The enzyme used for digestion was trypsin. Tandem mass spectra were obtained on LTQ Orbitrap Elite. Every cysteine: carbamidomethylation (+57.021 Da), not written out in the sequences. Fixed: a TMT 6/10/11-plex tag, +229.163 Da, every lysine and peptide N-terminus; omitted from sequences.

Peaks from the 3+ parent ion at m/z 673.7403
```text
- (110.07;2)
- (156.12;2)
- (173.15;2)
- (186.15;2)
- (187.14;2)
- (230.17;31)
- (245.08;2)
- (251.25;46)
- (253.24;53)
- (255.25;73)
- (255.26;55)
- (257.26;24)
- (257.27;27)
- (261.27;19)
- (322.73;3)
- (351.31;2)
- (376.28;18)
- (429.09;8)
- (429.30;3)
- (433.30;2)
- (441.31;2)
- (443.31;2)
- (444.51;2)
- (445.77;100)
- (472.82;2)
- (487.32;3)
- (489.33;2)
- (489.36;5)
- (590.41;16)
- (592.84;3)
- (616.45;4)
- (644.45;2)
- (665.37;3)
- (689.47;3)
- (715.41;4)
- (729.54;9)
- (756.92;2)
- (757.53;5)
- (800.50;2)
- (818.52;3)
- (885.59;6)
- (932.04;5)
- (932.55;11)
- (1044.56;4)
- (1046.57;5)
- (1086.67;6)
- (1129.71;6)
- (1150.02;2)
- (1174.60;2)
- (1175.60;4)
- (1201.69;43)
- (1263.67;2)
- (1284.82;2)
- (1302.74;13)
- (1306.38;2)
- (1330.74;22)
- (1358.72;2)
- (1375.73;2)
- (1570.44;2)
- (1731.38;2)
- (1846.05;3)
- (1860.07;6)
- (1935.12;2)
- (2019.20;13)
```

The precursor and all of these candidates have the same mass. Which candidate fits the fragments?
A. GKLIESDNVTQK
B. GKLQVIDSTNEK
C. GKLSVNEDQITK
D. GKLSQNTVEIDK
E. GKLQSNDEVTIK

E, i.e. GKLQSNDEVTIK.

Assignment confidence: confident
Annotation: tag ion = 230.17, b2++ = 322.73, y1 = 376.28, y2 = 489.36, y3 = 590.41, b7-NH3++ = 592.84, a2 = 616.45, b2 = 644.45, y4 = 689.47, b9++ = 715.41, a3 = 729.54, b10-H2O++ = 756.92, b3 = 757.53, y5-H2O = 800.50, y5 = 818.52, b4 = 885.59, b6 = 1086.67, b7 = 1201.69, a8 = 1302.74, b8 = 1330.74, precursor = 2019.20